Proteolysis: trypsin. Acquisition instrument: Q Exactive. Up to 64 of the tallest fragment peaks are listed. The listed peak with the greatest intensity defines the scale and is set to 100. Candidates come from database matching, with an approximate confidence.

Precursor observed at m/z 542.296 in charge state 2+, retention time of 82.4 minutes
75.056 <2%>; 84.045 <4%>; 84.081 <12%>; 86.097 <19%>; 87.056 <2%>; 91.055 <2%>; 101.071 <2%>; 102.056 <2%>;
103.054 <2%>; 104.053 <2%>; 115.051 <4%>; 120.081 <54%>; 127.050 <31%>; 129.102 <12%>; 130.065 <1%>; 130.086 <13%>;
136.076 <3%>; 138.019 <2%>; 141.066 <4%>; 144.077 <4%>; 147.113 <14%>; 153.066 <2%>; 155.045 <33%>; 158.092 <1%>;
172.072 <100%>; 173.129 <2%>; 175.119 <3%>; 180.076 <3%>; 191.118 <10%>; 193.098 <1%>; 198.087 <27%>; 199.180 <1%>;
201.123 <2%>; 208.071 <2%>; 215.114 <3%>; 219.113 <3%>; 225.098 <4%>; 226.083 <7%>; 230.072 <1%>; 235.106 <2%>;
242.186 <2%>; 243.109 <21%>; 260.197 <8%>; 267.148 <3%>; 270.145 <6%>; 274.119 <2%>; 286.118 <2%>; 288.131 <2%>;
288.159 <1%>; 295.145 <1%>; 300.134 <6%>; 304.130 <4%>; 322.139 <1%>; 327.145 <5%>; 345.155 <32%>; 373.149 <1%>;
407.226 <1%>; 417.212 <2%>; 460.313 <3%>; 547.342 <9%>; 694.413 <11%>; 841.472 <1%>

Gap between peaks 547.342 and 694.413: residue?
With a residue mass of 147.068, phenylalanine (F) matches the gap of 147.071.

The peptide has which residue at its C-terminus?
K, lysine.

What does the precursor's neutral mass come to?
1082.577 Da = 2 × (m/z − 1.00728).

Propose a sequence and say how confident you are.
GNAFFSSILK [99%]

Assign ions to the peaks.
84.081: K-NH3 immonium; 86.097: L/I immonium; 87.056: N immonium; 120.081: F immonium; 129.102: y1-H2O; 130.086: y1-NH3; 144.077: a2; 147.113: y1; 155.045: b2-NH3; 172.072: b2; 173.129: SI-CO internal; 191.118: AF-CO internal; 201.123: SI internal; 215.114: a3; 219.113: AF internal; 225.098: b3-H2O; 226.083: b3-NH3; 235.106: FS internal; 242.186: y2-H2O; 243.109: b3; 260.197: y2; 267.148: FF-CO internal; 295.145: FF internal; 304.130: FSS-H2O internal; 322.139: FSS internal; 373.149: b4-NH3; 460.313: y4; 547.342: y5; 694.413: y6

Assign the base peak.
mz=172.072; ion=b2; description=the first 2 residues (GN), charge 1+

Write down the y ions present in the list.
y1, y2, y4, y5 and y6.

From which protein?
Helix-turn-helix family protein (BG04_1039, A0A0B6AKZ4), residues 257 to 266.